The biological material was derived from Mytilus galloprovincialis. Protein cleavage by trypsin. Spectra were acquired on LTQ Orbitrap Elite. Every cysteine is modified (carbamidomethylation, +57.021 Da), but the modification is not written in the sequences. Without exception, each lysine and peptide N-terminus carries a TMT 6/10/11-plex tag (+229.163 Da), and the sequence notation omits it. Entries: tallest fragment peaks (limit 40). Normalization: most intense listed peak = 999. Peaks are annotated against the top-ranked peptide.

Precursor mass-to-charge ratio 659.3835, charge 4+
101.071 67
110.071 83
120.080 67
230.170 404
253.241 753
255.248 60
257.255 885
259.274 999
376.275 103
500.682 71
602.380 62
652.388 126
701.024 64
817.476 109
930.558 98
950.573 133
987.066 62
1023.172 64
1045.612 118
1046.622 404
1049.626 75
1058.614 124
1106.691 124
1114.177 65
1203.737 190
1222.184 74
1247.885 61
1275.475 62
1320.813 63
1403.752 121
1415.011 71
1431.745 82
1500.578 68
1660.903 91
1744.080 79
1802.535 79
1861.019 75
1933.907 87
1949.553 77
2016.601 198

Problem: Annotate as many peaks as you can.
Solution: {"immonium Q": 101.071, "immonium F": 120.080, "cleaved tag": 230.170, "y1": 376.275, "y6 2+": 602.380, "y3": 652.388, "b3": 817.476, "b4": 930.558, "b5": 1058.614, "y5": 1106.691, "y6": 1203.737, "a8": 1403.752, "b8": 1431.745}

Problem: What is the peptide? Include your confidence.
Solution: KDDIQQMNPPKFEK
Estimated confidence: very strong, 99%
Could also be: none close